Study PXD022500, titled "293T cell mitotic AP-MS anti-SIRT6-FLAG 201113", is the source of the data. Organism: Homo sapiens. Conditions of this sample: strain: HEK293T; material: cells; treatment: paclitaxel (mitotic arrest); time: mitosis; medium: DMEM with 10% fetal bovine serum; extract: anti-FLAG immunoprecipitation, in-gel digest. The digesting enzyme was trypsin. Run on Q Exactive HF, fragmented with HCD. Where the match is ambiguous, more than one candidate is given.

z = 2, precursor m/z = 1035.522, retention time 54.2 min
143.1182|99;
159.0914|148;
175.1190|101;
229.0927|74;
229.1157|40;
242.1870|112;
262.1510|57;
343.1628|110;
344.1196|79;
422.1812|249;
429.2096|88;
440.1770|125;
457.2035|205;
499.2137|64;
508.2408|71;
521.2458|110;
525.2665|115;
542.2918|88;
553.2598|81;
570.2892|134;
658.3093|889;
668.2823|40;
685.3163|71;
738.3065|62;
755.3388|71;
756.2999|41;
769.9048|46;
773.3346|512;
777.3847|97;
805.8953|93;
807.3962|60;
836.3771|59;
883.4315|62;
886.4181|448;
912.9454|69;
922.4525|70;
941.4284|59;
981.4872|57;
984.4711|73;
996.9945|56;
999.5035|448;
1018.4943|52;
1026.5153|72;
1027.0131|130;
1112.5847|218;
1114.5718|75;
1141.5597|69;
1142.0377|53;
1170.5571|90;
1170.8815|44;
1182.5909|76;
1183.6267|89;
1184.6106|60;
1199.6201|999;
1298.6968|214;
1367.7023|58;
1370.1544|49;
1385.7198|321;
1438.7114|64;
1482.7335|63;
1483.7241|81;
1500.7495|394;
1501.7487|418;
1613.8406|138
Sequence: LDNNLDSVSLLIDHVC[+57.0215]SR
Probability: 99%
PTMs: carbamidomethylation on C16; Molecular formula: C86H144N26O31S; Intensity explained: 79%; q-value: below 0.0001; Source protein: WD repeat-containing protein 26 (WDR26, Q9H7D7); Location: 323-340; Organism: Homo sapiens
Peak assignments:
mz,ion
1199.6201,y10
658.3093,y5
773.3346,y6
999.5035,y8
886.4181,y7
1501.7487,y13 13C
1500.7495,y13
1385.7198,y12
422.1812,y3
1112.5847,y9
1298.6968,y11
457.2035,b4
1613.8406,y14
570.2892,b5
1027.0131,precursor-NH3++
440.1770,b4-NH3
343.1628,b3
521.2458,y4
175.1190,y1
542.2918,a5
429.2096,a4
1483.7241,y13-NH3
553.2598,b5-NH3
344.1196,int DNN
1182.5909,y10-NH3
229.0927,int NN
1026.5153,precursor-H2O++
685.3163,b6
912.9454,y16-NH3++
1482.7335,y13-H2O
1184.6106,b11
941.4284,b9-NH3
1367.7023,y12-H2O
981.4872,y8-H2O
262.1510,y2
756.2999,y6-NH3
668.2823,b6-NH3
229.1157,b2